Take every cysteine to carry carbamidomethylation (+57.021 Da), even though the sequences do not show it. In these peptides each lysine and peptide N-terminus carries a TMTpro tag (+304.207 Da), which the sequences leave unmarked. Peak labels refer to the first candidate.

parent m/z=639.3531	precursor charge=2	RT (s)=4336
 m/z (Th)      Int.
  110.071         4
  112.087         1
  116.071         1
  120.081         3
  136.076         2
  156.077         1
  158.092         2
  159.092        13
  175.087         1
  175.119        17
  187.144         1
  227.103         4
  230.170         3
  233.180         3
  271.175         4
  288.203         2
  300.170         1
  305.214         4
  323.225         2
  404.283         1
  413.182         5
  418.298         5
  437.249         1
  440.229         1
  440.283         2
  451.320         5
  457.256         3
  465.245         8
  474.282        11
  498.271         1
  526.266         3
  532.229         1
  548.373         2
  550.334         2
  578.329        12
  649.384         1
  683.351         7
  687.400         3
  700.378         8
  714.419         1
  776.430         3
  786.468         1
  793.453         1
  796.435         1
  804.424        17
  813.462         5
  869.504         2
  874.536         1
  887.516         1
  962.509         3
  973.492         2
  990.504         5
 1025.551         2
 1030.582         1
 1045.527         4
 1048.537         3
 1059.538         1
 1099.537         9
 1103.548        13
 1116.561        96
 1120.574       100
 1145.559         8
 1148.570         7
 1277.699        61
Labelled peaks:
ion	m/z
y1	175.119
y2	288.203
y3	474.282
y5	700.378
y6	813.462
b1	465.245
b2	578.329
b4	804.424
b5	990.504
y1-NH3	158.092
y2-NH3	271.175
y3-NH3	457.256
y5-NH3	683.351
y6-NH3	796.435
a1	437.249
a2	550.334
a4	776.430
a5	962.509
precursor	1277.699
internal-PEW	413.182
internal-LPEW	526.266
R-NH3 immonium	112.087
W immonium	159.092
whole tag	305.214
Peptide candidates:
1) CLPEWLR (confidence 99%)
Chemical formula: C52[13C]7H93N13[15N]2O14S
Calculated monoisotopic mass: 1276.6923 Da
Matched intensity: 39%
Backbone bonds with an ion: 5 of 6
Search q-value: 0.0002
From protein: Ras-related protein Rab-30 (Rab30, A6I665)
Location: 99-105

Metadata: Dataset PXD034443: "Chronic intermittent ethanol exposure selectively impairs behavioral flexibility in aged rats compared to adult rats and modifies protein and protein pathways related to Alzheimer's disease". This one is from Rattus norvegicus. Recorded for this sample: material: hippocampus; time: aged (70 weeks old at start); tmt mix: ethanol gavage and water gavage rats; fraction: 9. The protein sample was treated with trypsin for digestion. Spectrometer: Q Exactive HF.